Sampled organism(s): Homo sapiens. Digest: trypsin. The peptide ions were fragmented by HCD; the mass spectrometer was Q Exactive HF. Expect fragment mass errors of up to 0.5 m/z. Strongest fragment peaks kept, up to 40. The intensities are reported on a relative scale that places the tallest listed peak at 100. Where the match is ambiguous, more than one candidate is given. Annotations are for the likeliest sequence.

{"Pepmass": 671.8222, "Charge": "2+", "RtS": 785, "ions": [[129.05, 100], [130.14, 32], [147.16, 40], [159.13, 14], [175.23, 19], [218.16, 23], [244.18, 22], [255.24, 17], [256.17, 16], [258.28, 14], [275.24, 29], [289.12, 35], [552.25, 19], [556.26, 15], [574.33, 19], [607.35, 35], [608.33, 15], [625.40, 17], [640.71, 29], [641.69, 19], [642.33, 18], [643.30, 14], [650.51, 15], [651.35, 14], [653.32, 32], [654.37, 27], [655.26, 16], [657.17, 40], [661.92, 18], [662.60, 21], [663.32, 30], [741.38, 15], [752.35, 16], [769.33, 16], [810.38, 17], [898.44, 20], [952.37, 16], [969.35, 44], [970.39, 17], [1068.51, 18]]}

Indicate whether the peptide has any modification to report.
Yes, it carries carbamidomethylation on C1.

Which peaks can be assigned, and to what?
147.16 y1 +K; 275.24 y2 +K; 574.33 y5 +EAV; 810.38 y7 +HV; 218.16 b2 +C(cam)G; 289.12 b3 +A; 769.33 b7; 898.44 b8 +E; 969.35 b9 +A; 1068.51 b10 +V; 129.05 y1-H2O; 258.28 y2-NH3; 741.38 a7; 970.39 b9 M+1

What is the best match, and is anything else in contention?
C(cam)GAEDHVEAVKK (very high, 99%)

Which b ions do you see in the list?
b2, b3, b7, b8, b9 and b10.